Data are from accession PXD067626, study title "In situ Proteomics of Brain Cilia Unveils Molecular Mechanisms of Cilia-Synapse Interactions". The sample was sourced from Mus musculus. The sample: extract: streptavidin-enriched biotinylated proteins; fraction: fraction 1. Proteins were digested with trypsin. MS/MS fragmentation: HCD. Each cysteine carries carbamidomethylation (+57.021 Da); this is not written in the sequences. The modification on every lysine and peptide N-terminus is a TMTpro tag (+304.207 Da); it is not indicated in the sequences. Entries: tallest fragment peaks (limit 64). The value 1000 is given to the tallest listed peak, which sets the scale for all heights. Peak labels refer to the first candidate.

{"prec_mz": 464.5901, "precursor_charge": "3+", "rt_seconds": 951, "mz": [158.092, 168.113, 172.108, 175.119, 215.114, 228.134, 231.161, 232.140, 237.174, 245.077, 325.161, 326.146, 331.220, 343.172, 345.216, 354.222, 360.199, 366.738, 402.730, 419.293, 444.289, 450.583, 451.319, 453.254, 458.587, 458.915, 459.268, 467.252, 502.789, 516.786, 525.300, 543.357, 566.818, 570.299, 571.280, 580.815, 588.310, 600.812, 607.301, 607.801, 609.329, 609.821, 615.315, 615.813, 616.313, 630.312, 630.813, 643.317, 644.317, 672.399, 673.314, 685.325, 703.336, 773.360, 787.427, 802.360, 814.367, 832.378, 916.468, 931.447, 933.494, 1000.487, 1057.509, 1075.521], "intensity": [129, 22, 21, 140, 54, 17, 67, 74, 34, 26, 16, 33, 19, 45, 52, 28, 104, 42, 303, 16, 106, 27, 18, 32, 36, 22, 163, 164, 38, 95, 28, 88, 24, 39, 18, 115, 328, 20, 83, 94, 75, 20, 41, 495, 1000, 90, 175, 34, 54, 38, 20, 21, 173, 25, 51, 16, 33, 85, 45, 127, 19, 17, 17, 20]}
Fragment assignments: y1 +R at 175.119 | y2 +G at 232.140 | y3 +Q at 360.199 | y4 +V at 459.268 | y5 +E at 588.310 | y6 +D at 703.336 | y7 +E at 832.378 | y8 +V at 931.447 | b1²⁺ +R at 231.161 | b3²⁺ +VE at 345.216 | b4²⁺ +D at 402.730 | b5 +E at 933.494 | b5²⁺ at 467.252 | b6²⁺ +V at 516.786 | b7²⁺ +Q at 580.815 | b8²⁺ +G at 609.329 | y1-NH3 at 158.092 | y2-NH3 at 215.114 | y3-NH3 at 343.172 | y5-H2O at 570.299 | y5-NH3 at 571.280 | y6-H2O at 685.325 | y7-H2O at 814.367 | b2-NH3 at 543.357 | b3-NH3 at 672.399 | b4-NH3 at 787.427 | b5-NH3 at 916.468 | b8-NH3²⁺ at 600.812 | precursor-H2O³⁺ at 458.587 | precursor-NH3³⁺ at 458.915 | internal-VQ at 228.134 | internal-ED at 245.077
Plausible peptides:
#1 RVEDEVQGR [firm]
Modifications: only the fixed ones
Elemental formula: C51[13C]7H99N17[15N]2O20
Calculated mass: 1390.7489 Da
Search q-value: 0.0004
Measured neutral mass: 1390.748 Da